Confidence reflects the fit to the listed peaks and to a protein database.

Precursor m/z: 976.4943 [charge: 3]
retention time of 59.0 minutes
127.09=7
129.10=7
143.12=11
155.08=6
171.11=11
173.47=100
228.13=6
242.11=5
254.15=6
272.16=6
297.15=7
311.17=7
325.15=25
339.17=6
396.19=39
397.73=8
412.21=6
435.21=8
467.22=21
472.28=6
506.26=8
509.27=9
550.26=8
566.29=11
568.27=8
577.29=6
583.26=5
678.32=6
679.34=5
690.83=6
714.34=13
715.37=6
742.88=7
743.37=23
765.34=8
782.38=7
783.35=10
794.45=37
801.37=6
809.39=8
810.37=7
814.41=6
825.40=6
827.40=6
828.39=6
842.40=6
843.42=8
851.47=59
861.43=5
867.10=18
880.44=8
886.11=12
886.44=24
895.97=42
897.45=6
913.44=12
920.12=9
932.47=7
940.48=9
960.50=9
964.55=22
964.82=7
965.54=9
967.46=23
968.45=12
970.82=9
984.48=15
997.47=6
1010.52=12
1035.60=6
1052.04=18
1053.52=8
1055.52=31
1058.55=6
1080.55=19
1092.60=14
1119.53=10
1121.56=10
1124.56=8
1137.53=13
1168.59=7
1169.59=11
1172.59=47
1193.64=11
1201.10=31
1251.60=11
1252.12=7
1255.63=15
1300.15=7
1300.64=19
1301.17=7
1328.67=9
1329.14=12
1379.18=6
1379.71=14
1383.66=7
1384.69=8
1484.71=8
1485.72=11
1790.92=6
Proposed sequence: GLTGPTGPSGPSGAPGEKGETGAIGPPGLTGPR (fairly confident)
Modified residues: none | Chemical formula: C125H203N37O44 | Calculated mass: 2926.4785 Da | Matched intensity: 43% | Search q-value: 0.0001 | Measured neutral mass: 2926.461 Da | Residues whose order the peaks leave open: G1-L2, G4-P5, P8-S9, P11-A14, P15-K18, G19-E20, P26-T30, P32-R33
Fragment ions: 794.45 y8; 397.73 y8++; 851.47 y9; 964.55 y10; 1035.60 y11; 1092.60 y12; 1193.64 y13; 1379.71 y15; 1790.92 y19; 895.97 y19++; 1052.04 y23++; 1080.55 y24++; 1172.59 y26++; 1201.10 y27++; 1251.60 y28++; 886.11 y30+++; 1379.18 y31++; 171.11 b2; 272.16 b3; 825.40 b10; 1137.53 b14; 1300.15 b30++; 1328.67 b31++; 254.15 b3-H2O; 311.17 b4-H2O; 509.27 b6-H2O; 566.29 b7-H2O; 1119.53 b14-H2O; 143.12 a2; 970.82 precursor-NH3+++; 242.11 internal GPS; 412.21 internal PGEK; 467.22 internal PSGAPG; 886.44 y30+++ isotope; 1300.64 b30++ isotope

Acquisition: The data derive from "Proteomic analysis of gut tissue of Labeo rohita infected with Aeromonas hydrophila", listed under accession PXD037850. The biological source of the sample is Labeo rohita. The sample: material: intestine tissue; treatment: vehicle (PBS injection); time: 48 hours post infection. Digestion: trypsin. Instrument: Orbitrap Fusion (fragmentation by HCD).